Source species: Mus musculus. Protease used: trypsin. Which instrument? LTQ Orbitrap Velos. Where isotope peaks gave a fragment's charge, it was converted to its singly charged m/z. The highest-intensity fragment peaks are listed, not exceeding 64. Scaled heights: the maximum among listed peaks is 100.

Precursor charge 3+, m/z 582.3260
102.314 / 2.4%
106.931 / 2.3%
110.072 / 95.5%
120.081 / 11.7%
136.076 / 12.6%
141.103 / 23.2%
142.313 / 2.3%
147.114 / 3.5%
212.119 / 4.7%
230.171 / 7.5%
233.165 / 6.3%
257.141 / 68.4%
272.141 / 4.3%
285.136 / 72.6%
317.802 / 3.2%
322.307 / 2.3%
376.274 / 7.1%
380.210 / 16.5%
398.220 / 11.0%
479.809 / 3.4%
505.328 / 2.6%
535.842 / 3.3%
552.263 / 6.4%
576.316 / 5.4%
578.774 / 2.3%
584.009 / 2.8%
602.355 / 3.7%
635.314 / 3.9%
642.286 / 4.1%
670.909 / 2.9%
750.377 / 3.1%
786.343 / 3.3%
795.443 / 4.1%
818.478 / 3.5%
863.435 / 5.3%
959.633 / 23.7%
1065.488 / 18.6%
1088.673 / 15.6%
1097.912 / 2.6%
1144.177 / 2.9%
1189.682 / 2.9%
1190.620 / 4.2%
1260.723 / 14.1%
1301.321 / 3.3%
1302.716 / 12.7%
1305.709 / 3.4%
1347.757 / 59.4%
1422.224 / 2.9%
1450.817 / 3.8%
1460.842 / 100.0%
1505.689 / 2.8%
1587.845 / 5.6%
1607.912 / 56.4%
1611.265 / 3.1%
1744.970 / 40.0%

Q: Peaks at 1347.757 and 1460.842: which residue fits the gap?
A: Between the peaks lies a gap of 113.085, matching leucine or isoleucine (L/I), for which the residue mass is 113.084.

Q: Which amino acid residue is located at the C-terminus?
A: Lysine, written K.

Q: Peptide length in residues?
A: Its length is 11 residues.

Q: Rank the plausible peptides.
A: HFISGDEPK[+229.1629]EK[+229.1629] [confident]

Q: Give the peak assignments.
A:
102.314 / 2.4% ?
106.931 / 2.3% ?
110.072 / 95.5% H immonium
120.081 / 11.7% F immonium
136.076 / 12.6% ?
141.103 / 23.2% ?
142.313 / 2.3% ?
147.114 / 3.5% ?
212.119 / 4.7% ?
230.171 / 7.5% whole tag
233.165 / 6.3% ?
257.141 / 68.4% a2
272.141 / 4.3% ?
285.136 / 72.6% b2
317.802 / 3.2% ?
322.307 / 2.3% ?
376.274 / 7.1% y1
380.210 / 16.5% b3-H2O
398.220 / 11.0% b3
479.809 / 3.4% ?
505.328 / 2.6% ?
535.842 / 3.3% y5-H2O^2+
552.263 / 6.4% ?
576.316 / 5.4% ?
578.774 / 2.3% ?
584.009 / 2.8% ?
602.355 / 3.7% y6^2+
635.314 / 3.9% ?
642.286 / 4.1% ?
670.909 / 2.9% ?
750.377 / 3.1% ?
786.343 / 3.3% b7
795.443 / 4.1% ?
818.478 / 3.5% ?
863.435 / 5.3% ?
959.633 / 23.7% y4
1065.488 / 18.6% ?
1088.673 / 15.6% y5
1097.912 / 2.6% ?
1144.177 / 2.9% ?
1189.682 / 2.9% ?
1190.620 / 4.2% ?
1260.723 / 14.1% y7
1301.321 / 3.3% ?
1302.716 / 12.7% ?
1305.709 / 3.4% ?
1347.757 / 59.4% y8
1422.224 / 2.9% ?
1450.817 / 3.8% ?
1460.842 / 100.0% y9
1505.689 / 2.8% ?
1587.845 / 5.6% ?
1607.912 / 56.4% y10
1611.265 / 3.1% ?
1744.970 / 40.0% precursor

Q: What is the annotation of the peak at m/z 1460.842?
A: The signal at m/z 1460.842 is annotated y9: the last 9 residues (ISGDEPKEK), charge 1+.

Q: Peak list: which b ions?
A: b2, b3 and b7.